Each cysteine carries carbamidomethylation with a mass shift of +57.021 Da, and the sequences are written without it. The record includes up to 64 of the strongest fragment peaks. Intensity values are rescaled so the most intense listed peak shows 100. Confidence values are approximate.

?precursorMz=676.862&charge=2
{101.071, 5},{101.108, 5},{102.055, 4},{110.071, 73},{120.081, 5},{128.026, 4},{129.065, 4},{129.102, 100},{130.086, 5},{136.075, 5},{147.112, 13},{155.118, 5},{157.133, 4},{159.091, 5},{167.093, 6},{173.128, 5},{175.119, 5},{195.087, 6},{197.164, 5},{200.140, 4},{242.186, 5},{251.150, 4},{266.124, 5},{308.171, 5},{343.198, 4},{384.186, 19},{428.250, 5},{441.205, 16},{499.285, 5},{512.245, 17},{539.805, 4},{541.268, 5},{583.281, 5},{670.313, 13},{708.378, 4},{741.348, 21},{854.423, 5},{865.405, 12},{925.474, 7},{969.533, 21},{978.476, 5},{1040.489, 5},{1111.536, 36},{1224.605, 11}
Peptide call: KIADALASAAGHLD
Assignment confidence: 99%
Mods: none; Chemical formula: C58H97N17O20; Share of listed intensity explained: 60%; Bonds covered: 11 of 13; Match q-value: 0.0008
Identified fragments:
101.071: internal AG-CO
101.108: a1+
110.071: Imm-H
129.065: internal AG
167.093: internal GH-CO
195.087: internal GH
242.186: b2+
251.150: internal HL
266.124: internal AGH
308.171: internal GHL
343.198: internal ALAS
384.186: y3+
428.250: b4+
441.205: y4+
499.285: b5+
512.245: y5+
583.281: y6+
670.313: y7+
741.348: y8+
925.474: y10+
969.533: b11+
1040.489: y11+
1111.536: y12+
1224.605: y13+

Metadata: Digestion of the proteins employed trypsin. Spectrometer: Q Exactive Plus.